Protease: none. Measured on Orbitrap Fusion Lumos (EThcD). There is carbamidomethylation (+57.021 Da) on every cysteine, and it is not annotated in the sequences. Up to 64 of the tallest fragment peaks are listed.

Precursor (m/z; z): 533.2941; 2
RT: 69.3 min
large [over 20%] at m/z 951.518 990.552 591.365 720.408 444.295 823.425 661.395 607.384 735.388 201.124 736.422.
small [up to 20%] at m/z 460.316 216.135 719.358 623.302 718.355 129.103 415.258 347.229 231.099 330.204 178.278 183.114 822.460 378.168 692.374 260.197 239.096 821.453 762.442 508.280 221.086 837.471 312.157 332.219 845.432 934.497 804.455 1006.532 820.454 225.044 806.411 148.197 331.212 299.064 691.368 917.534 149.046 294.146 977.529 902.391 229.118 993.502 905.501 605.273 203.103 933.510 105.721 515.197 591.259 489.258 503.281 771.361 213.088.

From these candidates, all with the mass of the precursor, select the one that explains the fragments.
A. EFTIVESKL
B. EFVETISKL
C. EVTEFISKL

Option C.

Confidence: 99%
Peak annotations:
201.124,a2
203.103,int(TE-CO)
213.088,int(TE-H2O)
216.135,int(SK)
229.118,b2
231.099,int(TE)
260.197,y2
312.157,b3-H2O
330.204,y3-NH3
331.212,z3
332.219,z3+H
347.229,y3
378.168,int(TEF)
444.295,z4
460.316,y4
591.365,z5
607.384,y5
623.302,c5
691.368,a6
719.358,b6
720.408,z6
736.422,y6
820.454,y7-NH3
821.453,z7
822.460,z7+H
823.425,c7
837.471,y7
934.497,b8
951.518,c8